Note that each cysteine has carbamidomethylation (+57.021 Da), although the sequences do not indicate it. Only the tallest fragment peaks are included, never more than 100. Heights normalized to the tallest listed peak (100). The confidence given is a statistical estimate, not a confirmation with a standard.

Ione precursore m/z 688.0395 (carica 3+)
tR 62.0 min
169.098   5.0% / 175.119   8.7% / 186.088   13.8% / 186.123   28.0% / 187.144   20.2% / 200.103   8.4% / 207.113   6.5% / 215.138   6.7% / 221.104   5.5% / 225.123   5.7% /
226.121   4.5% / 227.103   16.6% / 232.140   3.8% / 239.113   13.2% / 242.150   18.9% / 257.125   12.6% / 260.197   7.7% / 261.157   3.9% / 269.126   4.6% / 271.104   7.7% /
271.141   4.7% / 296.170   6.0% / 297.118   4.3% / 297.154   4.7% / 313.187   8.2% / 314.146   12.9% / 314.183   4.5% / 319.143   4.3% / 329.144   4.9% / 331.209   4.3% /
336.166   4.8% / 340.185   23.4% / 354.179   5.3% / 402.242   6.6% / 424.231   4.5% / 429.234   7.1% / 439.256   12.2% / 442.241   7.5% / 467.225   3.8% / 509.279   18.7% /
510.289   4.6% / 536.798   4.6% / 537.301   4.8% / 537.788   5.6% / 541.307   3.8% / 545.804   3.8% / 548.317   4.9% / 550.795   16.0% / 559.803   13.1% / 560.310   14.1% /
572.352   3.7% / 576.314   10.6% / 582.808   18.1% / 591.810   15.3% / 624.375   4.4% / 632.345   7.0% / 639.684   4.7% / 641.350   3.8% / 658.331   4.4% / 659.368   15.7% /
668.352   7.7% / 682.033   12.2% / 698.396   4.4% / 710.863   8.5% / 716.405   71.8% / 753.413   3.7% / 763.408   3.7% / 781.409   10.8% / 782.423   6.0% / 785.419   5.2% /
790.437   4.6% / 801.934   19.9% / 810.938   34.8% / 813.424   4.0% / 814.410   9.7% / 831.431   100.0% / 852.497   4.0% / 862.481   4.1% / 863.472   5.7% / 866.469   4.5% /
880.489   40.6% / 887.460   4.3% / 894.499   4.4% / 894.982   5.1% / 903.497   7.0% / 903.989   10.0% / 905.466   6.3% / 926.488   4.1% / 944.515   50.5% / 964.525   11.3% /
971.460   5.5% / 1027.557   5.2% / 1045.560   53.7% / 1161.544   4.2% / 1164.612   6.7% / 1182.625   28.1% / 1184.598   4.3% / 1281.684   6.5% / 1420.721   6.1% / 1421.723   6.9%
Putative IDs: {"AGQGKPELVHTLN(deam)GSGLAVGR": "confident"}
Calculated monoisotopic mass: 2061.0967 Da
Error: -0.0 ppm
Intensity explained: 73%
Source protein: Serine--tRNA ligase (serS, Q1LQJ5)
Residues: 379-399
Organism: Cupriavidus metallidurans
Residues the ladder does not order: A1-Q3, P6-L8, G14-S15, G16-L17
Identified fragments: 175.12 [y1], 232.14 [y2], 331.21 [y3], 402.24 [y4], 572.35 [y6], 716.41 [y8], 831.43 [y9], 944.52 [y10], 1045.56 [y11], 1182.63 [y12], 591.81 [y12^2], 1281.68 [y13], 641.35 [y13^2], 810.94 [y16^2], 903.50 [y18^2], 257.13 [b3], 314.15 [b4], 442.24 [b5], 880.49 [b9], 509.28 [b10^2], 559.80 [b11^2], 314.18 [y3-17], 698.40 [y8-18], 813.42 [y9-18], 814.41 [y9-17], 1027.56 [y11-18], 1164.61 [y12-18], 582.81 [y12-18^2], 632.35 [y13-18^2], 753.41 [y15-18^2], 801.93 [y16-18^2], 894.50 [y18-18^2], 894.98 [y18-17^2], 239.11 [b3-18], 297.12 [b4-17], 424.23 [b5-18], 763.41 [b8-18], 862.48 [b9-18], 550.80 [b11-18^2], 852.50 [a9], 682.03 [prec-18^3], 186.09 [int. GQ], 186.12 [int. GK], 187.14 [int. TL-28], 215.14 [int. TL], 227.10 [int. PE], 242.15 [int. GLA], 340.19 [int. PEL], 439.26 [int. PELV], 467.23 [int. HTLN(deam)], 576.31 [int. PELVH]

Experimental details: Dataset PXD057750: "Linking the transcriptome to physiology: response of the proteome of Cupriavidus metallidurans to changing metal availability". In terms of species, the sample is from Cupriavidus metallidurans CH34. Sample conditions: medium: Tris-buffered mineral salt medium with sodium gluconate. Protease used: trypsin. Mass spectrometer Orbitrap Exploris 480, fragmentation HCD.